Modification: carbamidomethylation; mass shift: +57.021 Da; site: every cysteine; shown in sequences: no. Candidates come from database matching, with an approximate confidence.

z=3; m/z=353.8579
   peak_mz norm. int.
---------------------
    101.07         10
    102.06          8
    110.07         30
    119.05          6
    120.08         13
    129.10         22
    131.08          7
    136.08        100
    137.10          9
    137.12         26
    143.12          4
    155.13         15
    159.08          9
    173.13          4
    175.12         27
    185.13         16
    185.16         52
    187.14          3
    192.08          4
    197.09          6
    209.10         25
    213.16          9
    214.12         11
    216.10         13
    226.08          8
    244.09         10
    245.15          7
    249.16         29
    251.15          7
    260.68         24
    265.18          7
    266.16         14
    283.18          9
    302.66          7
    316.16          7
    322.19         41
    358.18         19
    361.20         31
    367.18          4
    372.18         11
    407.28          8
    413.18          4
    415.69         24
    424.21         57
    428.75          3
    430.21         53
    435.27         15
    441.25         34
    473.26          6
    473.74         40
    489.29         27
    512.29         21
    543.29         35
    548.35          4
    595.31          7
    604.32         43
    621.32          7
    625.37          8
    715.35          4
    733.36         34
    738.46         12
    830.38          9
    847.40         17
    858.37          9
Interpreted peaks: 175.12 y1 +R, 361.20 y2 +W, 489.29 y3 +K, 245.15 y3^2, 604.32 y4 +D, 302.66 y4^2, 733.36 y5 +E, 367.18 y5^2, 847.40 y6 +N, 424.21 y6^2, 473.74 y7^2 +V, 316.16 y7^3, 213.16 b2 +LV, 715.35 y5-H2O, 358.18 y5-H2O^2, 830.38 y6-NH3, 415.69 y6-NH3^2, 185.16 a2, 430.21 internal-DKW, 102.06 E immonium
Best match: LVNEDKWR
ID confidence: 0.99
Runners-up: n/a
Mods: none
Monoisotopic mass: 1058.5509 Da
Observed mass: 1058.552 Da
Order not fixed by the main ion series: none

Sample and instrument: Sample source (organism): Homo sapiens. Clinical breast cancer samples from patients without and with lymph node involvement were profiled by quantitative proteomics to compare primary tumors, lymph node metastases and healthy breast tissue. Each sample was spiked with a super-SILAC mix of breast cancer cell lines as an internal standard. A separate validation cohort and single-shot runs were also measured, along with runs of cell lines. enzyme=trypsin. Fragmentation type: HCD.